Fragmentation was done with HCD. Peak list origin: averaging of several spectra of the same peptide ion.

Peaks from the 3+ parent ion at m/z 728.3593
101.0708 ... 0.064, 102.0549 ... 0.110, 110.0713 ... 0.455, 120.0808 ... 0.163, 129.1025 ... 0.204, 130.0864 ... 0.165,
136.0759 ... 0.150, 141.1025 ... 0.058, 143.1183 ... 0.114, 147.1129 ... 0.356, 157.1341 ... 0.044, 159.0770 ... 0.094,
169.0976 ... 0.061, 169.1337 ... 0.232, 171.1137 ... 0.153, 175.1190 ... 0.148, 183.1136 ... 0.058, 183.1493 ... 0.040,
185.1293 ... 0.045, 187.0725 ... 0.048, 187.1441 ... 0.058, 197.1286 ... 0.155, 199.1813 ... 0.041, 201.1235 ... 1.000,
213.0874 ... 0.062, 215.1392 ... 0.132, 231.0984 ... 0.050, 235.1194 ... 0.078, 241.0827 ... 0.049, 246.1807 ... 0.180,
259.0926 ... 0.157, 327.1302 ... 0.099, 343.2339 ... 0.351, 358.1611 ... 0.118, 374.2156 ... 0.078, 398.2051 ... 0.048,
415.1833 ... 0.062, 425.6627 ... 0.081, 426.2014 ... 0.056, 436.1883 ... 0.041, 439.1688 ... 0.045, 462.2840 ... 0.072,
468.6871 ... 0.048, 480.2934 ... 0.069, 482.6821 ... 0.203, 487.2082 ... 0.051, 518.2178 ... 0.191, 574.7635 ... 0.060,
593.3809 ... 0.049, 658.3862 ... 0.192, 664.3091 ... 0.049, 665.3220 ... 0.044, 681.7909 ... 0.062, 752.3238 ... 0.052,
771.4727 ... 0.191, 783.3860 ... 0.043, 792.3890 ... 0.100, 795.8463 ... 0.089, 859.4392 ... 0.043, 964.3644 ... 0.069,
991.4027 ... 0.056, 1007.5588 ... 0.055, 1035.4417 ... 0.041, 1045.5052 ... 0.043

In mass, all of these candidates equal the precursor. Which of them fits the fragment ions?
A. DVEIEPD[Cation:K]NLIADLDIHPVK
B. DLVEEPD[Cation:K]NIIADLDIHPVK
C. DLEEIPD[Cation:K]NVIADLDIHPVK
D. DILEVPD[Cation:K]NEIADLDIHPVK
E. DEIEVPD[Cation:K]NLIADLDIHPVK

Answer: C
Tally of matched b and y ions: 6 for A, 6 for B, 10 for C, 6 for D and 8 for E.

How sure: firm
Annotation: a2 201.1235, imm H 110.0713, y1 147.1129, y3 343.2339, int. PV-CO 169.1337, y1-H2O 129.1025, y2 246.1807, y1-NH3 130.0864, int. EE 259.0926, int. PV 197.1286, b3 358.1611, imm E 102.0549, y14++ 792.3890, int. AD-CO 159.0770, int. HP 235.1194, y4-H2O 462.2840, y4 480.2934, b8 964.3644, int. ADLD 415.1833, y9 1007.5588, b4 487.2082, int. EE-CO 231.0984, y5 593.3809, int. EE-H2O 241.0827, int. AD 187.0725, int. IA 185.1293, int. IA-CO 157.1341, y14-H2O++ 783.3860